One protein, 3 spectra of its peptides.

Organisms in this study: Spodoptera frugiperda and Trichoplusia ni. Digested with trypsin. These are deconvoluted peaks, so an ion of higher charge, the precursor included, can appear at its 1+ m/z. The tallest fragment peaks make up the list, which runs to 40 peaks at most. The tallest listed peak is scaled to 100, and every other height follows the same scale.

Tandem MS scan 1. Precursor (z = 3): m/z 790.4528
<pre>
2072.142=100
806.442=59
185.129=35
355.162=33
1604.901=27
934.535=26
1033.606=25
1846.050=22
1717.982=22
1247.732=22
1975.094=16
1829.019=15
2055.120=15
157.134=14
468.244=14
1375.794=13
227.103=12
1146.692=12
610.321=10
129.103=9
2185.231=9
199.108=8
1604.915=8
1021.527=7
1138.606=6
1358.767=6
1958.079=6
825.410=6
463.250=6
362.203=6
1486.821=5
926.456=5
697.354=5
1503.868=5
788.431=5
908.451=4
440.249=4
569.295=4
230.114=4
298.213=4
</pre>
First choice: LALPEQITQQTIVKPVFTSQK (prob. 0.99)
What each peak is: 129.103 is y1-H2O; 157.134 is a2; 185.129 is b2; 199.108 is int. PE-CO; 227.103 is int. PE; 230.114 is int. TQ; 298.213 is b3; 355.162 is int. PEQ; 362.203 is y3; 463.250 is y4; 468.244 is int. LPEQ; 569.295 is int. PEQIT; 610.321 is y5; 697.354 is int. PEQITQ; 788.431 is y7-H2O; 806.442 is y7; 934.535 is y8; 1033.606 is y9; 1146.692 is y10; 1247.732 is y11; 1358.767 is y12-NH3; 1375.794 is y12; 1486.821 is y13-NH3; 1503.868 is y13; 1604.901 is y14; 1717.982 is y15; 1829.019 is y16-NH3; 1846.050 is y16; 1958.079 is y17-NH3; 1975.094 is y17; 2055.120 is y18-NH3; 2072.142 is y18; 2185.231 is y19

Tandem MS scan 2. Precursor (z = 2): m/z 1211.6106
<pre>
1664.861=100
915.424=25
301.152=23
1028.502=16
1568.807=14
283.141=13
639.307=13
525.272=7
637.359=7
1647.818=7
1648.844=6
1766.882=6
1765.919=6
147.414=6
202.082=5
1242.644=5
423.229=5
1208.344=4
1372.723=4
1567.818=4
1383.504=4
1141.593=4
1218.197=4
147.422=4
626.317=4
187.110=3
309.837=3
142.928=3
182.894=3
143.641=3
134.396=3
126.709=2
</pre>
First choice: NSVLDGATPPVETIIFENTNYK (prob. 0.99)
What each peak is: 187.110 is int. SV; 202.082 is b2; 283.141 is b3-H2O; 301.152 is b3; 423.229 is int. PPVE; 525.272 is y4; 637.359 is int. PPVETI; 639.307 is y5; 915.424 is y7; 1028.502 is y8; 1141.593 is y9; 1242.644 is y10; 1567.818 is y13; 1647.818 is y14-NH3; 1664.861 is y14; 1765.919 is y15; 1766.882 is b17-NH3

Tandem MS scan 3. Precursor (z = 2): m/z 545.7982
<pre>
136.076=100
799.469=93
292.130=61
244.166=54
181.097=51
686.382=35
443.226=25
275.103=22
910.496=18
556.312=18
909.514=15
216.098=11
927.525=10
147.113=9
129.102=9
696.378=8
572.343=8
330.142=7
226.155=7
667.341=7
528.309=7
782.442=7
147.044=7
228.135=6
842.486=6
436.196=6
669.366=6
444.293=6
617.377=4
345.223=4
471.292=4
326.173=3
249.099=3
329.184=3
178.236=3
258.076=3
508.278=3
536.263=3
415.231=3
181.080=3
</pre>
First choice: YQINTNIPK (prob. 0.99)
What each peak is: 129.102 is y1-H2O; 136.076 is immonium Y; 147.113 is y1; 216.098 is int. NT; 226.155 is y2-H2O; 228.135 is int. IN; 244.166 is y2; 275.103 is b2-NH3; 292.130 is b2; 329.184 is int. INT; 330.142 is int. NTN; 443.226 is int. INTN; 471.292 is y4; 572.343 is y5; 686.382 is y6; 782.442 is y7-NH3; 799.469 is y7; 909.514 is y8-H2O; 910.496 is y8-NH3; 927.525 is y8

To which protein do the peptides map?
Protein PRRC2C-like (LOC113493000, A0A7E5VE28, Trichoplusia ni).